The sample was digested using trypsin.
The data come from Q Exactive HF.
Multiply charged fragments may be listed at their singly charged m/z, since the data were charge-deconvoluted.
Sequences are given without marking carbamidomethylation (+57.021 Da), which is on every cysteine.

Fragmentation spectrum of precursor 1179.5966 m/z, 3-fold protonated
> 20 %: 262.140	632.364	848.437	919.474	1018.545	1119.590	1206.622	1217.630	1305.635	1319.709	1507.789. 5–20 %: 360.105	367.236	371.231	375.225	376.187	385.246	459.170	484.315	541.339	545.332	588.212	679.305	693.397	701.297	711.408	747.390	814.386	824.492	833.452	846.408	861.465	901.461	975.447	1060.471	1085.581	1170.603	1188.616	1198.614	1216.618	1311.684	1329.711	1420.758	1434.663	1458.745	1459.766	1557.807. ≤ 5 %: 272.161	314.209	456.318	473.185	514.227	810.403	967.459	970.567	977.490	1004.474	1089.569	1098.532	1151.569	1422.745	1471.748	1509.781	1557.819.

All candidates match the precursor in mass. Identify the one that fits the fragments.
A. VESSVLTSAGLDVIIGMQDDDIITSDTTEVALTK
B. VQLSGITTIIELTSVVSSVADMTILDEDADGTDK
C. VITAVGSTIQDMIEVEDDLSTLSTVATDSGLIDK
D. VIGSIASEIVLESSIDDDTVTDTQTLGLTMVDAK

Option C.

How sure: secure
Interpreted peaks:
262.140  y2
375.225  y3
545.332  y5
632.364  y6
747.390  y7
848.437  y8
919.474  y9
1018.545  y10
1119.590  y11
1206.622  y12
1319.709  y13
1420.758  y14
1507.789  y15
314.209  b3
385.246  b4
484.315  b5
541.339  b6
970.567  b10
1085.581  b11
1216.618  b12
1329.711  b13
1458.745  b14
1557.819  b15
901.461  y9-H2O
1188.616  y12-H2O
367.236  b4-H2O
711.408  b8-H2O
824.492  b9-H2O
1198.614  b12-H2O
456.318  a5
272.161  internal TAV
360.105  internal EDD
371.231  internal SGLI
459.170  internal VEDD